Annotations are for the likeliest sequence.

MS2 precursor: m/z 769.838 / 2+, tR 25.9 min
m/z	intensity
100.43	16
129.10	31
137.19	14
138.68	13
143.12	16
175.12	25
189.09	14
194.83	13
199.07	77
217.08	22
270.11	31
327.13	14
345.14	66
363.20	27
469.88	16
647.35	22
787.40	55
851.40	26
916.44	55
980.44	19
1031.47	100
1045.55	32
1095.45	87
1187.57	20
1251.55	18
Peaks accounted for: y1 175.12, y3 363.20, y6 647.35, y8 851.40, y9 980.44, y10 1095.45, y12 1251.55, b2 217.08, b4 345.14, y8-CH4SO 787.40, y9-CH4SO 916.44, y10-CH4SO 1031.47, b2-H2O 199.07, b3-H2O 270.11, b4-H2O 327.13, a2 189.09
First choice: DTAGVDEGM[Oxidation]NGLSTR, very strong, 99%
Chemical formula: C59H99N19O27S | Calculated monoisotopic mass: 1537.6679 Da | Matched intensity: 79% | Cleavages seen: 9 of 14 | Residues the ladder does not order: D1-T2, G8-M9, N10-L12, S13-T14

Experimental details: Digest: trypsin. Spectra from Q Exactive.